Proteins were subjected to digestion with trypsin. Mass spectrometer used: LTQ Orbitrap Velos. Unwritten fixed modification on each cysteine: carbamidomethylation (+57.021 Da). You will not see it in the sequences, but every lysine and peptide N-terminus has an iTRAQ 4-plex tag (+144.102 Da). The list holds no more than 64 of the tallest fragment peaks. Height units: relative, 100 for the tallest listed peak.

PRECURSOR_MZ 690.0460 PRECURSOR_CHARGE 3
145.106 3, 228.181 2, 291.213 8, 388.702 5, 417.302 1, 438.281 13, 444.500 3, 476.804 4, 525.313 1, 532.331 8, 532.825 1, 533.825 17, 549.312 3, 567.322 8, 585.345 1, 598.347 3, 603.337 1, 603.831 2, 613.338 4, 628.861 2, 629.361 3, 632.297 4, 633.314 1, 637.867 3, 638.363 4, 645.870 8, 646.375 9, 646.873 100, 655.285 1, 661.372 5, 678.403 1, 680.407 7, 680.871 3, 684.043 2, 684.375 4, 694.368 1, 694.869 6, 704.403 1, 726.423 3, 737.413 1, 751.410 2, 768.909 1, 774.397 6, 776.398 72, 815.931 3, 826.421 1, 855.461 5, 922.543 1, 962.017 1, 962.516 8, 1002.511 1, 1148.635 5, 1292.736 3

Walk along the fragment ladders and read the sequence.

Precursor (3+) at m/z 690.0460: neutral mass 2067.116 Da.

y series, read from the C-terminus, beginning at water plus a proton (19.018):
y1 291.213: +272.195 = K(+144.10)
y2 438.281: +147.068 = F
y3 567.322: +129.041 = E
y4 680.407: +113.085 = L/I
y 1292.736: +612.329 = a stretch that the mass alone does not identify
Difference between MH+ and the last y ion: 775.39 = a stretch that the mass alone does not identify

b series, reading in from the N-terminus, initial value a proton (1.007):
b1 417.302: +416.295 = K(+144.10) with the terminal +144.10
b2 532.331: +115.029 = D
b3 661.372: +129.041 = E
b4 776.398: +115.026 = D

Reading, N- to C-terminus: KDED<gap 612.329>LEFK (unresolved stretches are given as masses). Any L could be I.

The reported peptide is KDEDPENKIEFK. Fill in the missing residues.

The gap of 612.329 is PENK[+144.1021], calculated 612.335.
Its calculated mass is 2067.134 Da, and the precursor gives 2067.116.

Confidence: high
Explained peaks: y(1) at 291.213; b(4)^2 at 388.702; b(1) at 417.302; y(2) at 438.281; y(5)^2 at 476.804; y(6)-17^2 at 525.313; b(2) at 532.331; y(6)^2 at 533.825; y(3)-18 at 549.312; y(3) at 567.322; y(7)^2 at 598.347; int. PENK at 613.338; y(8)-18^2 at 637.867; y(8)-17^2 at 638.363; y(8)^2 at 646.873; b(3) at 661.372; y(4) at 680.407; p-18^3 at 684.043; p-17^3 at 684.375; b(8)^2 at 694.869; int. PENKI at 726.423; b(9)^2 at 751.410; y(10)^2 at 768.909; b(4) at 776.398; b(10)^2 at 815.931; y(11)^2 at 826.421; int. PENKIE at 855.461; y(8) at 1292.736